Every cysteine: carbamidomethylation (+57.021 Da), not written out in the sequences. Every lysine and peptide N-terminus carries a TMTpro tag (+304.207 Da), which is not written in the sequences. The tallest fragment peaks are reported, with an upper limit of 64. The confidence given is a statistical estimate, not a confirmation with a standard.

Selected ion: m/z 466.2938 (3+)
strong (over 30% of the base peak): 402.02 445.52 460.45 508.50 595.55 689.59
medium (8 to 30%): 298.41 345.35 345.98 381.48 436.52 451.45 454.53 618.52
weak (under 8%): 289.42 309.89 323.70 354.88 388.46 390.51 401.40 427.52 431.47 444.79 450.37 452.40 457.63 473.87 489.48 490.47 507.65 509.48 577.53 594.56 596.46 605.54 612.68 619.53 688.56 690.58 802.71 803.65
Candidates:
* AIEALSGK | 0.99
Share of listed intensity explained: 87%
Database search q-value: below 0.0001
Protein: Insulin-like growth factor 2 mRNA-binding protein 3 (IGF2BP3, O00425)
Protein positions: 53-60
Protein's organism: Homo sapiens
Measured neutral mass: 1395.860 Da
Fragment matches: b6^2+ = 445.52, y2 = 508.50, b5^2+ = 402.02, y3 = 595.55, parent-18^3+ = 460.45, b4 = 689.59, y1 = 451.45, b4^2+ = 345.35, b6-18^2+ = 436.52, y3^2+ = 298.41, y5-18^2+ = 381.48, b3 = 618.52, b5 = 802.71, y2 iso1 = 509.48, y3 iso1 = 596.46, b7^2+ = 473.87, y3-18 = 577.53, y4^2+ = 354.88, b2 = 489.48, y1 iso1 = 452.40, b3 iso1 = 619.53, b5 iso1 = 803.65

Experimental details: Taxonomy: Homo sapiens. Conditions of this sample: strain: Ramos; material: cells. Digest: trypsin. Which fragmentation method? CID. Low-resolution MS/MS; allow 0.5 m/z on fragment masses.